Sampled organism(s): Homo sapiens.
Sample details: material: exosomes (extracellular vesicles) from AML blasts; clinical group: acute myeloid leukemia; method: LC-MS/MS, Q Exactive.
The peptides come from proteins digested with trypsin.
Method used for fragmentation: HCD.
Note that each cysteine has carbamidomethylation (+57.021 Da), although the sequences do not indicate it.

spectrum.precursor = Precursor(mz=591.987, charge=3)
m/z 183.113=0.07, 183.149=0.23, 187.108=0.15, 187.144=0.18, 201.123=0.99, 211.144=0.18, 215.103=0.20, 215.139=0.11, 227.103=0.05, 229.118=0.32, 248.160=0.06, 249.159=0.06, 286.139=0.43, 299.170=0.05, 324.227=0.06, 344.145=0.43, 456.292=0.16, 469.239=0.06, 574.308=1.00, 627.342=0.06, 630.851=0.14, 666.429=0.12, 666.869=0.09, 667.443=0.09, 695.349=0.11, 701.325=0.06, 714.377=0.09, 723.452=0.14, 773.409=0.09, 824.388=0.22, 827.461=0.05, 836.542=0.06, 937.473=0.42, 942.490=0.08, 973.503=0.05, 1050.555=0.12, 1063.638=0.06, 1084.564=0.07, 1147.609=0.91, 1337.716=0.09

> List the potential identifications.
DLDVALPIIENYKDR, 0.99

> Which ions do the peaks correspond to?
| m/z | ion |
|---|---|
| 183.149 | LP-CO internal |
| 187.108 | DV-CO internal |
| 201.123 | a2 |
| 211.144 | LP internal |
| 215.103 | DV internal |
| 229.118 | b2 |
| 286.139 | DVA internal |
| 324.227 | LPI internal |
| 344.145 | b3 |
| 469.239 | y7²⁺ |
| 574.308 | y9²⁺ |
| 630.851 | y10²⁺ |
| 695.349 | y5 |
| 773.409 | y13²⁺ |
| 824.388 | y6 |
| 937.473 | y7 |
| 1050.555 | y8 |
| 1147.609 | y9 |

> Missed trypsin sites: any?
missed=1; after K13.

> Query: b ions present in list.
b2 and b3.

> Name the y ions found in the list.
y5, y6, y7, y8, y9, y10 and y13.

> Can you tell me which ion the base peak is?
The peak at m/z 574.308 belongs to y9²⁺, i.e. the last 9 residues (PIIENYKDR), charge 2+.